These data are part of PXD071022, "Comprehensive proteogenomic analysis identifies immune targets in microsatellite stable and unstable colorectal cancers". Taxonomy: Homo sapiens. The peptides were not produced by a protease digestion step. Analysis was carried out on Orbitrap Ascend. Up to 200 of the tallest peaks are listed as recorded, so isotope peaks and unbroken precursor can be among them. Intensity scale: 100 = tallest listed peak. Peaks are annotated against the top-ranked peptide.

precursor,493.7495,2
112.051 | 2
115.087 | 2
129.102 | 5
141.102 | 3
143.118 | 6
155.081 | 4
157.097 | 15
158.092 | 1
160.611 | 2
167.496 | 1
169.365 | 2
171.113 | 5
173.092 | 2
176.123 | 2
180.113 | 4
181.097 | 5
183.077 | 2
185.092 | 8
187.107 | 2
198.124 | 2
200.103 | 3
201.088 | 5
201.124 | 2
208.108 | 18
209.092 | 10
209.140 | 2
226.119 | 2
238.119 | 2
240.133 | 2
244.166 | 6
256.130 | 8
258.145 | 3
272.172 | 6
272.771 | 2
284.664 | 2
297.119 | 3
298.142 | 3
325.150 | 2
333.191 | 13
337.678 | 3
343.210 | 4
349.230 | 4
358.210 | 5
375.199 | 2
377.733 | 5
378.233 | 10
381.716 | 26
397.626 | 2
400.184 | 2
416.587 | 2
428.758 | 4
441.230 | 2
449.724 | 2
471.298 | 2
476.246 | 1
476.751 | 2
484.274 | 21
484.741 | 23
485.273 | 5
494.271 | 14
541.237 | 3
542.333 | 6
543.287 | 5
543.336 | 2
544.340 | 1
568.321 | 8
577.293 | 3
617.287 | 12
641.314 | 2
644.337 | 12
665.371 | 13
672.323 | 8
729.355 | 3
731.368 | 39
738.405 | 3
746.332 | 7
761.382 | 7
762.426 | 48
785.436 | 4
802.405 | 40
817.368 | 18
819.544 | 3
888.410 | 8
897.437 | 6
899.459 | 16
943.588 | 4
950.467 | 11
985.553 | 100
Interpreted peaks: y3 +PAA at 258.145, y5 +ER at 543.287, y6 +T at 644.337, y7 +S at 731.368, y8 +A at 802.405, y9 +P at 899.459, b2 +SP at 185.092, b3 +A at 256.130, b7 at 729.355, b9 +PA at 897.437, y3-H2O at 240.133, y9-H2O^2 at 441.230, b3-H2O at 238.119, b4-H2O at 325.150, a2 at 157.097, precursor-H2O^2 at 484.741
Proposed sequence: SPASTERPAA (secure)
Modified residues: none; Molecular formula: C40H67N13O16; Mass error: +1.6 ppm; Explained intensity: 27%; Measured neutral mass: 985.484 Da